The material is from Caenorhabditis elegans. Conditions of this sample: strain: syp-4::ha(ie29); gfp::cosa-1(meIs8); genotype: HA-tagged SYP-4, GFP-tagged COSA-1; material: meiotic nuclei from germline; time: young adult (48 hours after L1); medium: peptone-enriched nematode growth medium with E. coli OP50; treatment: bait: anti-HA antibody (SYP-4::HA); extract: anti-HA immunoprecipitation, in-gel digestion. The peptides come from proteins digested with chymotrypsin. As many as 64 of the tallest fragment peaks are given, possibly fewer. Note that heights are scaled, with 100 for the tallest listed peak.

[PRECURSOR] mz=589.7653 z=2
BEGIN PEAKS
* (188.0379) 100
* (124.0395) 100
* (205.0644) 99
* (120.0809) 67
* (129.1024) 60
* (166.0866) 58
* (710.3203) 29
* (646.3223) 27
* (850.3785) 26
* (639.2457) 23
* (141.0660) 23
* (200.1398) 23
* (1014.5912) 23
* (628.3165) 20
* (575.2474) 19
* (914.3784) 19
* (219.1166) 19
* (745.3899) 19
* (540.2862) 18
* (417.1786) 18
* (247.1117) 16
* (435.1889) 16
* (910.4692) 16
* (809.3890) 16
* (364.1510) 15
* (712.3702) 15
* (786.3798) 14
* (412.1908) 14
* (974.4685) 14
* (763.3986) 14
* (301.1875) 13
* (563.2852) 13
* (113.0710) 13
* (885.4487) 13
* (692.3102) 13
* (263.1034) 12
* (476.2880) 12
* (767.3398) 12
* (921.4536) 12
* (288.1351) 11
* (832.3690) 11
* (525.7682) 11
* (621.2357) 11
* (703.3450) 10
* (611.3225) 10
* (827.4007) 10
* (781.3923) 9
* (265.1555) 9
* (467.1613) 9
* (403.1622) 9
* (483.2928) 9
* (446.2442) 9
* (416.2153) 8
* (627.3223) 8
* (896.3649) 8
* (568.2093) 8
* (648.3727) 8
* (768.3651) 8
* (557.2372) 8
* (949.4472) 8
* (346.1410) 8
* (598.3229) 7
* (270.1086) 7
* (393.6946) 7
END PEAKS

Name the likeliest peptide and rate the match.
GM(ox)FDTAKM(ox)VF
Reliability: firm

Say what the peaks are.
ion	m/z
imm(F)	120.0809
b2-CH4SO+	141.0660
y1+	166.0866
b2+	205.0644
y2+	265.1555
b3-CH4SO+	288.1351
int TAK	301.1875
int FDT-H2O	346.1410
int FDT	364.1510
b4-CH4SO+	403.1622
y3+	412.1908
int DTAK	416.2153
int FDTA	435.1889
int AKM(ox)V	446.2442
b4+	467.1613
y4-CH4SO+	476.2880
y4+	540.2862
b5+	568.2093
b6-CH4SO+	575.2474
y5+	611.3225
b6-H2O+	621.2357
b6+	639.2457
y6-CH4SO+	648.3727
b7-CH4SO+	703.3450
y6+	712.3702
y7-CH4SO+	763.3986
b7+	767.3398
y7-H2O+	809.3890
y7+	827.4007
b8-CH4SO+	850.3785
b8-H2O+	896.3649
y8-CH4SO+	910.4692
b8+	914.3784
b9-CH4SO+	949.4472
y8+	974.4685

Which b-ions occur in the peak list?
b2, b4, b5, b6, b7 and b8.

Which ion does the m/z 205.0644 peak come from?
For m/z 205.0644, the assignment is b2+: the first 2 residues (GM), charge 1+.